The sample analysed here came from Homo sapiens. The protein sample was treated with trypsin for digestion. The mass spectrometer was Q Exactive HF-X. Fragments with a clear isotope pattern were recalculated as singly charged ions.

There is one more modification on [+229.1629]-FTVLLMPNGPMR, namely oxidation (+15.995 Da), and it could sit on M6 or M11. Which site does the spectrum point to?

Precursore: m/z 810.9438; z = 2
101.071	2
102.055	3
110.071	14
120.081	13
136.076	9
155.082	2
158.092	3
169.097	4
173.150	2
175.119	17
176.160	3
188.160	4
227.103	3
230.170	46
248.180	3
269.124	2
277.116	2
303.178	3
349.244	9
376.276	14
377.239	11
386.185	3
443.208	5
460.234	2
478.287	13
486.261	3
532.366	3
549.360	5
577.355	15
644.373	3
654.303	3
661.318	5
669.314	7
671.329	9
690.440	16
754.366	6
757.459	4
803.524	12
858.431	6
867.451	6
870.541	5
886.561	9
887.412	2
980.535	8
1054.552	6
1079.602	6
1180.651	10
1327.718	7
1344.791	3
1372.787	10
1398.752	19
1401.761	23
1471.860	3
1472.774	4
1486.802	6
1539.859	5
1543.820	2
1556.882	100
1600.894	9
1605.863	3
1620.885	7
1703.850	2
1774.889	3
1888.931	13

With the modification on M6 there is a fit to y4 at 460.234 and y6 at 671.329; with it on M11 there is not. The modification sits at M6, so the peptide is [+229.1629]-FTVLLM[+15.9949]PNGPMR.

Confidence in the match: 0.99
Ion assignments:
F immonium	120.08
y1-NH3	158.09
y1	175.12
whole tag	230.17
int PNG	269.12
a1	349.24
b1	377.24
y3-NH3	386.19
y4-NH3	443.21
y4	460.23
b2	478.29
a3	549.36
b3	577.36
y6-NH3	654.30
y6	671.33
b4	690.44
y7-CH4SO	754.37
b5	803.52
y8-CH4SO	867.45
b6-CH4SO	886.56
y9-CH4SO	980.54
y10-CH4SO	1079.60
y11-CH4SO	1180.65
precursor	1620.89